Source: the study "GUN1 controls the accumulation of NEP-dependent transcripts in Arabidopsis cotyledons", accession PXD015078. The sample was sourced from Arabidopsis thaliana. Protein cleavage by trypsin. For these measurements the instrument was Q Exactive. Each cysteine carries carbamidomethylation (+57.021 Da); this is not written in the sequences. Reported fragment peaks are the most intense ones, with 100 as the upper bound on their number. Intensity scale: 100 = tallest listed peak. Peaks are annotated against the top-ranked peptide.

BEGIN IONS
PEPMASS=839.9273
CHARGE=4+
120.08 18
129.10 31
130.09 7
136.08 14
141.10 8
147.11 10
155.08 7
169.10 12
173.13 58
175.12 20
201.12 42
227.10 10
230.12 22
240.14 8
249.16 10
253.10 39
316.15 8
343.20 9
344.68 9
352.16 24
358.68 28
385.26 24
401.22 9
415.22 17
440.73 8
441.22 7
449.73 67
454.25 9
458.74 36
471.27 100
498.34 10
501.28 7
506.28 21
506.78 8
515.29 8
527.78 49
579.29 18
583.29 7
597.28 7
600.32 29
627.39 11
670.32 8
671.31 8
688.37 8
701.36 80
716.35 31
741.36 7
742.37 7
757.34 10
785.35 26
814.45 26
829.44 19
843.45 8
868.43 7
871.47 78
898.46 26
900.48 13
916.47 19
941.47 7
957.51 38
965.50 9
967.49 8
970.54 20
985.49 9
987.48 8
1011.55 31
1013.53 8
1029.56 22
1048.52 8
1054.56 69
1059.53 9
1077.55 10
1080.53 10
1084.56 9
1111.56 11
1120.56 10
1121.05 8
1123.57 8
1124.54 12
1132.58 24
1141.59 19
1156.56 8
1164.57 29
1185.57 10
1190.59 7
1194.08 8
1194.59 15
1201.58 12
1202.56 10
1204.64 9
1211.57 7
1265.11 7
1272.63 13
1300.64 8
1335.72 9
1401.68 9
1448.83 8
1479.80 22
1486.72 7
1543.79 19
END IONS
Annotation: 175.12 [y1 +R], 471.27 [y4 +PQA], 600.32 [y5 +E], 701.36 [y6 +T], 814.45 [y7 +L], 871.47 [y8 +G], 970.54 [y9 +V], 1543.79 [y14], 1080.53 [y19^2], 1164.57 [y21^2 +PA], 253.10 [b2 +DH], 352.16 [b3 +V], 579.29 [b5 +LN], 716.35 [b6 +H], 358.68 [b6^2], 829.44 [b7 +L], 415.22 [b7^2], 916.47 [b8 +S], 458.74 [b8^2], 1029.56 [b9 +I], 515.29 [b9^2], 1120.56 [b20^2], 1194.08 [b21^2 +M(+15.99)], 454.25 [y4-NH3], 583.29 [y5-NH3], 1479.80 [y14-CH4SO], 1048.52 [y19-CH4SO^2], 898.46 [b8-H2O], 449.73 [b8-H2O^2], 1011.55 [b9-H2O], 1111.56 [b20-H2O^2], 1185.57 [b21-NH3^2], 141.10 [internal PA-CO], 169.10 [internal PA], 173.13 [internal LS-CO], 201.12 [internal LS], 227.10 [internal PE], 240.14 [internal PAA], 120.08 [immonium F], 1194.59 [b21^2 13C]
Shortlist: {"DHVLNHLSIPAACFTHPEISM(+15.99)VGLTEPQAR": 0.99}
Modifications: oxidation on M21; Theoretical neutral mass: 3355.6442 Da; Precursor error: +10.7 ppm; Share of listed intensity explained: 58%; Residues whose order the peaks leave open: D1-H2, L4-N5, P10-A11, A12-H16, P17-S20, P27-A29